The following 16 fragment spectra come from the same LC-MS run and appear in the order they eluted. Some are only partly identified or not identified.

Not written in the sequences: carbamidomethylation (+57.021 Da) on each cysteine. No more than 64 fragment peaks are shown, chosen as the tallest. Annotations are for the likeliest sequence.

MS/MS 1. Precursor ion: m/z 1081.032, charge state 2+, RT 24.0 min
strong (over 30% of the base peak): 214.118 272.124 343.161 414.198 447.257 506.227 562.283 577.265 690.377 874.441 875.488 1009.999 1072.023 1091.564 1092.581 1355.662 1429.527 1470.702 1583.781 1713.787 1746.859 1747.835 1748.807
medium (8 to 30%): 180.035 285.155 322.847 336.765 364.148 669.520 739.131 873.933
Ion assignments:
y5 447.257
y6 +N[+0.9840] 562.283
y7 +K 690.377
y9 +GK 875.488
y11 +TD 1091.564
y13 +TY 1355.662
y15 +LD 1583.781
y16 +Y 1746.859
y16^2+ 873.933
b3 +AAA 214.118
b4 +A 285.155
b5 +E 414.198
b6 +Y 577.265
b14 1470.702
b16 +KN[+0.9840] 1713.787
p-17^2+ 1072.023
internal AAE 272.124
internal AAAE 343.161
internal AEY 364.148
y16^2+ 13C 874.441
Sequence: AAAAEYLDTYTDGKKN[+0.9840]GAATK selected as M+1
Match probability: 85%
Also possible: none close
Modifications: deamidation on N16
Molecular formula: C93H146N24O35

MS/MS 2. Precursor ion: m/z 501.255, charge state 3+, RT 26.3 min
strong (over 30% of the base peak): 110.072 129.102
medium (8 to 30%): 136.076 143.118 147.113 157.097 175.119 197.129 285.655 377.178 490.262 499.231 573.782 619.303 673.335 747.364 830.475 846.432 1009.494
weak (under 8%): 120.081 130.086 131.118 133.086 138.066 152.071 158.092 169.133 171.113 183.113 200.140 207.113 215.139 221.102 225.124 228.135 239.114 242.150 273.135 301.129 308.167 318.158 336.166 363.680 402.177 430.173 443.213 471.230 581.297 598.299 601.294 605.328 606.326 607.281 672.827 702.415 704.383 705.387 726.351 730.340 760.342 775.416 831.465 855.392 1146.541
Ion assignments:
y1 +R 175.119
y3 +SD 377.178
y4 +L 490.262
y5 +E 619.303
y6 +Q 747.364
y7 +V 846.432
y8 +Y 1009.494
y9^2+ +H 573.782
y11^2+ +PT 672.827
b2 +GV 157.097
y1-17 158.092
y5-18 601.294
y6-17 730.340
a2 129.102
internal VP-28 169.133
internal VP 197.129
internal VQ-28 200.140
internal TH-18 221.102
internal VQ 228.135
internal TH 239.114
internal HY-28 273.135
internal HY 301.129
internal PTH-18 318.158
internal PTH 336.166
internal THY 402.177
internal PTHY 499.231
internal PTHYV 598.299
internal PTHYVQ 726.351
imm(H) 110.072
imm(Y) 136.076
y11^2+ 13C 673.335
Sequence: GVPTHYVQELSDR selected as M+1
Match probability: 99%
Also possible: none close
Modifications: none
Molecular formula: C65H101N19O22

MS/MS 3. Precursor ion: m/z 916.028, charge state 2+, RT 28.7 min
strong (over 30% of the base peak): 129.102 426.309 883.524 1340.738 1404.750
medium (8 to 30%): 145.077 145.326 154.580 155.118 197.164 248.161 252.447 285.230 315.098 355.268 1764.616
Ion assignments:
y2 +TK 248.161
y13 1404.750
b3 +KLL 355.268
b4 +A 426.309
y1-18 129.102
Sequence: KLLAP[+15.9949]GTDAIKDMVITK selected as M+1
Match probability: 35%
Also possible: KLLAPGTDAIKDM[+15.9949]VITK selected as M+1, 25%
Localization is not certain.

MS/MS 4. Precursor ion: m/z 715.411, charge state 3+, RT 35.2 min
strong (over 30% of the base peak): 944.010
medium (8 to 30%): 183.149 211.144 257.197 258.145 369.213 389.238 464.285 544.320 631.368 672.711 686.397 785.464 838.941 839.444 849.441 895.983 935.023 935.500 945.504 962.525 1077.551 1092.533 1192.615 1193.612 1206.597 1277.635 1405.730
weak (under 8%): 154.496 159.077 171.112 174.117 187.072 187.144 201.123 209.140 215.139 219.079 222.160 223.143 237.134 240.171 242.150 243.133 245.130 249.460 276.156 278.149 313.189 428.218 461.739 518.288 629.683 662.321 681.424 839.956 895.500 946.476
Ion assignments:
y2 +EK 276.156
y3 +L 389.238
y4 +E 518.288
y5 +L 631.368
y7 +SM 849.441
y8 +L 962.525
y9 +D 1077.551
y10 +E 1206.597
y11 +A 1277.635
y12 +K 1405.730
y15^2+ +GTI 838.941
y17^2+ +PI 944.010
b2 +KK 257.197
y2-18 258.145
y8-17 945.504
y17-17^2+ 935.500
b2-17 240.171
internal GT 159.077
internal IG 171.112
internal PI-28 183.149
internal TI-28 187.144
internal LS 201.123
internal PI 211.144
internal TI 215.139
internal SM 219.079
internal LE 243.133
internal ML 245.130
internal PIGT 369.213
y15^2+ 13C 839.444
Sequence: KKPIGTIKAEDLSMLELEK selected as M+1
Match probability: 99%
Also possible: none close
Modifications: none
Molecular formula: C95H167N23O30S

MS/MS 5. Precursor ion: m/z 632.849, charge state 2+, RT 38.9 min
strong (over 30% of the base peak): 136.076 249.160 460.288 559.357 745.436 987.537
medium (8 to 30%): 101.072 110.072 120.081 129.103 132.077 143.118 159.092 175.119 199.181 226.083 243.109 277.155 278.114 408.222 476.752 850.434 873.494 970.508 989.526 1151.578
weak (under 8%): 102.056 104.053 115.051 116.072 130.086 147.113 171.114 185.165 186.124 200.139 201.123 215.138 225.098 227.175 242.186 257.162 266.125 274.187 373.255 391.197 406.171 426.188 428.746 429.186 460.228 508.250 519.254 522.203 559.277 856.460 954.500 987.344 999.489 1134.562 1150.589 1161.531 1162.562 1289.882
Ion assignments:
y1 +R 175.119
y2 +V 274.187
y3 +V 373.255
y4 +S 460.288
y5 +V 559.357
y6 +W 745.436
y7 +Q 873.494
y8 +N 987.537
b2 +LY 277.155
b3 +N 391.197
b4 +Q 519.254
y2-17 257.162
y7-17 856.460
y8-17 970.508
a2 249.160
internal NQ 243.109
internal YN 278.114
internal YNQ 406.171
internal NQW 429.186
imm(Q) 101.072
imm(Y) 136.076
imm(W) 159.092
Sequence: LYNQWVSVVR selected as M+1
Match probability: 99%
Also possible: none close
Modifications: none
Molecular formula: C59H90N16O15

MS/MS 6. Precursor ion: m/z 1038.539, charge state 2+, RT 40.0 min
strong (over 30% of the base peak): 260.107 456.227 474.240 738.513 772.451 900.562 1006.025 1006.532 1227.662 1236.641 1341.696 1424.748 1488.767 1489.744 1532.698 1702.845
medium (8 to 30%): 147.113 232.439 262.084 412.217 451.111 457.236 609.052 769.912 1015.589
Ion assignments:
y1 +K 147.113
y8 772.451
y9 +K 900.562
y10 +D 1015.589
y12 +PD 1227.662
y13 +N 1341.696
y16 +TIM[+15.9949] 1702.845
b3 +GAM 260.107
b5 +LT 474.240
y14-64 1424.748
b5-18 456.227
p-64^2+ 1006.025
internal M[+15.9949]N 262.084
p-64^2+ 13C 1006.532
Sequence: GAMLTIM[+15.9949]NPDDKAGLEAALK selected as M+1
Match probability: 90%
Also possible: none close
Modifications: oxidation on M7
Molecular formula: C88H151N23O30S2

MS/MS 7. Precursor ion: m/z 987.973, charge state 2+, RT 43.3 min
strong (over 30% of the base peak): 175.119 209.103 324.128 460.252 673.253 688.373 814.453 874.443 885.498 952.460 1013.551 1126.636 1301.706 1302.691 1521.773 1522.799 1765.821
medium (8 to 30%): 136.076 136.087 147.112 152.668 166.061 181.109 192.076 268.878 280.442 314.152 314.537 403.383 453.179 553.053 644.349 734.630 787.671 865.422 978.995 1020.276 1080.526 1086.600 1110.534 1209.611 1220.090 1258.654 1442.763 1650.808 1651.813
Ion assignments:
y1 +R 175.119
y4 +GVE 460.252
y6 +LD 688.373
y7 +W 874.443
y9 +VL 1086.600
y11 +SQ 1301.706
y13 +GY 1521.773
y14 +E 1650.808
y15 +D 1765.821
b2 +AH 209.103
b3 +D 324.128
b4 +E 453.179
b6 +GY 673.253
a2 181.109
imm(Y) 136.076
y14 13C 1651.813
Sequence: AHDEGYSQVLWLDGVER selected as M+1
Match probability: 99%
Also possible: none close
Modifications: none
Molecular formula: C87H128N24O29

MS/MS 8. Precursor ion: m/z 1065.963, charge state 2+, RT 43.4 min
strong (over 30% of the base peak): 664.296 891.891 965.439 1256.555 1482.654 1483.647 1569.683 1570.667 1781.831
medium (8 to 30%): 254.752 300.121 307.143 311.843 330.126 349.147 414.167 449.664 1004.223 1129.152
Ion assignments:
y2 +CK 307.143
y5 +DEI 664.296
y8 +GMI 965.439
y10 +YQ 1256.555
y12 +PE 1482.654
y13 +S 1569.683
b3 +FSN 349.147
y12 13C 1483.647
Sequence: FSNPDSPEYQGMIDEICK selected as M+1
Match probability: 90%
Also possible: none close
Modifications: only the fixed ones
Molecular formula: C91H136N22O33S2

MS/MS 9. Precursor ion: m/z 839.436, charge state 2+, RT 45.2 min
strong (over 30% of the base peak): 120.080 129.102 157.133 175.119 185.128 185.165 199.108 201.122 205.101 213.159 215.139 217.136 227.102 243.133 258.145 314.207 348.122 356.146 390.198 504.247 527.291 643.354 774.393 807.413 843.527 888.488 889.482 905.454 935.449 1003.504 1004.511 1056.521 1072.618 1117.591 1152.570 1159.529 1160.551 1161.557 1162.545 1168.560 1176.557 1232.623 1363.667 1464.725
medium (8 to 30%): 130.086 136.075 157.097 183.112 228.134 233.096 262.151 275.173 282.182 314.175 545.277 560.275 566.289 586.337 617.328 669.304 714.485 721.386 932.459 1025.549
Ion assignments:
y2 +QK 275.173
y3 +D 390.198
y4 +N 504.247
y5 +L 617.328
y8 +GTL 888.488
y9 +D 1003.504
b2 +LV 213.159
b3 +T 314.207
b5 +MD 560.275
y1-18 129.102
y1-17 130.086
y2-17 258.145
a2 185.165
internal TMD 348.122
y9 13C 1004.511
Sequence: LVTMDLDGTLLNDQK selected as M+2
Match probability: 99%
Also possible: none close
Modifications: none
Molecular formula: C71H122N18O26S

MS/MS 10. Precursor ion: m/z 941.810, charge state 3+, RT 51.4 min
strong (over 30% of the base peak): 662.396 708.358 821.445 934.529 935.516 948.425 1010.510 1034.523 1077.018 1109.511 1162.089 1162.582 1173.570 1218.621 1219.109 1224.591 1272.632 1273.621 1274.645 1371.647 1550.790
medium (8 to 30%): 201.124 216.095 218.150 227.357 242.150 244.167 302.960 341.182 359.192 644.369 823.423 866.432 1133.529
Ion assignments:
y6 708.358
y7 +I 821.445
y8 +I 934.529
b7 662.396
b10 +TSC 1010.510
b11 +Y 1173.570
b12 +V 1272.632
internal LGA 242.150
Sequence: GIIHLGATSCYVGDNTDIIIM[+15.9949]TEALK selected as M+2
Match probability: 70%
Also possible: GIIHLGATSCYVGDN[+0.9840]TDIIIM[+15.9949]TEALK selected as M+1, 15%
Deamidation and a 13C precursor both add about 1 Da.

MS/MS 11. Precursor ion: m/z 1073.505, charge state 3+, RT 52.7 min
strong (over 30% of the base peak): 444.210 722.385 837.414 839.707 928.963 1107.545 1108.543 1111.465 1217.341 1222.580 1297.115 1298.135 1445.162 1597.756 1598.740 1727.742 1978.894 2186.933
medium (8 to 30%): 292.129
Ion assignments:
y6 722.385
y7 +D 837.414
y10 +GNV 1107.545
y11 +D 1222.580
y14 +DFI 1597.756
b4 444.210
y10 13C 1108.543
Sequence: TNIDYQYDIINHQDFIDGNVDTGFIER selected as M+3
Match probability: 45%
Also possible: TNIDYQYDIIN[+0.9840]HQDFIDGNVDTGFIER selected as M+2, 10%
Deamidation and a 13C precursor both add about 1 Da.

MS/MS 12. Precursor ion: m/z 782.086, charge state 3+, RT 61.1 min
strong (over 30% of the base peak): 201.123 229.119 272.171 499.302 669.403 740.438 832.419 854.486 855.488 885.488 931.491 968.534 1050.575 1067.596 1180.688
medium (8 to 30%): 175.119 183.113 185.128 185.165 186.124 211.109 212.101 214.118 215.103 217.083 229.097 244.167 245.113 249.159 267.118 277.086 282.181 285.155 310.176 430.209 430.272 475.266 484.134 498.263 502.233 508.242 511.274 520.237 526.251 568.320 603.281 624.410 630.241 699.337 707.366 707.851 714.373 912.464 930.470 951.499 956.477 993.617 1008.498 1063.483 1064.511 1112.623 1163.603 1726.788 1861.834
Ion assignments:
y1 +R 175.119
y2 +P 272.171
y4 +NI 499.302
y6 +GI 669.403
y7 +A 740.438
y8 +N 854.486
y9 +N 968.534
y10 +V 1067.596
y11 +L 1180.688
b2 +EV 229.119
b10 1063.483
y9-17 951.499
y10-17 1050.575
b2-18 211.109
b3-18 310.176
b5-18 526.251
b9-18 930.470
a2 201.123
internal VN-28 186.124
internal VN 214.118
internal VD 215.103
internal DT 217.083
internal GIN 285.155
y8 13C 855.488
Sequence: EVVDTFGTVDVLVNNAGINIPR selected as M+2
Match probability: 99%
Also possible: none close
Modifications: none
Molecular formula: C103H168N28O34

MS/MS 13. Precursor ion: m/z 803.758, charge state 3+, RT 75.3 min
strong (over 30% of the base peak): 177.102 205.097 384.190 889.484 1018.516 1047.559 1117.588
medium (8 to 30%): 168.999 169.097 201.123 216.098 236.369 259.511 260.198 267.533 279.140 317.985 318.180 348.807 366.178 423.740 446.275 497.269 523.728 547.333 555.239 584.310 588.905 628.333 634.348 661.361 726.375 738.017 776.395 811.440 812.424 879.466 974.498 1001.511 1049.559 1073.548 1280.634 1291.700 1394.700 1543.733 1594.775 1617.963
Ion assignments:
y2 +LK 260.198
y3 +W 446.275
y4 +T 547.333
y5 +N 661.361
y7 +DL 889.484
y8 +E 1018.516
y9 +V 1117.588
y10 +Y 1280.634
y11 +N 1394.700
b2 +GF 205.097
b3 +I 318.180
y8-17 1001.511
a2 177.102
internal PA 169.097
internal LS 201.123
internal SQ 216.098
internal PASQ 384.190
internal PASQL 497.269
Sequence: GFIPASQLSLNYVEDLNTWLK selected as M+1
Match probability: 98%
Also possible: none close
Modifications: none
Molecular formula: C112H170N26O33

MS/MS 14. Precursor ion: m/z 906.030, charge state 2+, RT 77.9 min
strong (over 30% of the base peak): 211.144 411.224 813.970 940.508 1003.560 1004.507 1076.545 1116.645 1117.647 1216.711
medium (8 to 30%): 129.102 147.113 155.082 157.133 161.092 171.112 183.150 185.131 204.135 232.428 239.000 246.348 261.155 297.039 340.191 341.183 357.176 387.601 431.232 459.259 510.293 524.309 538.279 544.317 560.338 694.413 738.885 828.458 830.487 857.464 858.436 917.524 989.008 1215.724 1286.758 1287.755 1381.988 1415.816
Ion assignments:
y1 +K 147.113
y9 1003.560
y10 +L 1116.645
y11 +V 1215.724
y12 +A 1286.758
y13 +E 1415.816
b2 +LA 185.131
b5 +PLE 524.309
b7 +AV 694.413
y1-18 129.102
a2 157.133
internal APLE 411.224
internal PLEAV 510.293
y10 13C 1117.647
y12 13C 1287.755
Sequence: LAPLEAVLSTATHFVLK selected as M+1
Match probability: 90%
Also possible: none close
Modifications: none
Molecular formula: C85H140N20O23

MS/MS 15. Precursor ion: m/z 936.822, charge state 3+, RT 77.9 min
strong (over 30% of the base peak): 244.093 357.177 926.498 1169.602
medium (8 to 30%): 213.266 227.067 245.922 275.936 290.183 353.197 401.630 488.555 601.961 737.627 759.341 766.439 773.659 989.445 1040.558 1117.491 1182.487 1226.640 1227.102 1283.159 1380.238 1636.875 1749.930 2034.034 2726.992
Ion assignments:
y6 766.439
y19^2+ 1040.558
y21^2+ +EE 1169.602
b2 +DQ 244.093
b3 +I 357.177
b2-17 227.067
Sequence: DQIIEEMVTLLDEGGVLADKEAYKK selected as M+1
Match probability: 60%
Also possible: none close

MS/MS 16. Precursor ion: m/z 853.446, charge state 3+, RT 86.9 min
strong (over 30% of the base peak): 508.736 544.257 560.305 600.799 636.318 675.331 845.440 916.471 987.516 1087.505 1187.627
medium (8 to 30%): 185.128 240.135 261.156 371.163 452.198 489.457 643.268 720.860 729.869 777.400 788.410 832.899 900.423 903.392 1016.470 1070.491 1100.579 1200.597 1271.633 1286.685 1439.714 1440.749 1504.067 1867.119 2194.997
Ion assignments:
y2 +NK 261.156
y5 +GLE 560.305
y6 +D 675.331
y7 +I 788.410
y8 +G 845.440
y9 +A 916.471
y10 +A 987.516
y11 +L 1100.579
y12 +S 1187.627
y13 +V 1286.685
b7 643.268
b9 +PY 903.392
b10 +L 1016.470
b11 +A 1087.505
b12 +L 1200.597
b13 +A 1271.633
b11-17 1070.491
b15-18 1439.714
internal LA 185.128
Sequence: SPDSAANPYLALAVSLAAGIDGLENK selected as M+1
Match probability: 90%
Also possible: PSDSAANPYLALAVSLAAGIDGLENK selected as M+1, 10%
The peaks leave doubt about the order of one residue pair.
Modifications: none
Molecular formula: C112H181N29O39

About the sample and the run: Species listed for the study: Anaerostipes caccae and Pseudoramibacter alactolyticus. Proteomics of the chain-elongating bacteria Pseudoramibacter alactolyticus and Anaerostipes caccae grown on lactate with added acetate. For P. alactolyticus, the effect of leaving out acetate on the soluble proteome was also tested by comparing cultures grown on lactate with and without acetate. Sample details: material: cells; time: mid-exponential phase. Protein cleavage by trypsin. Fragmentation: HCD; instrument: Q Exactive.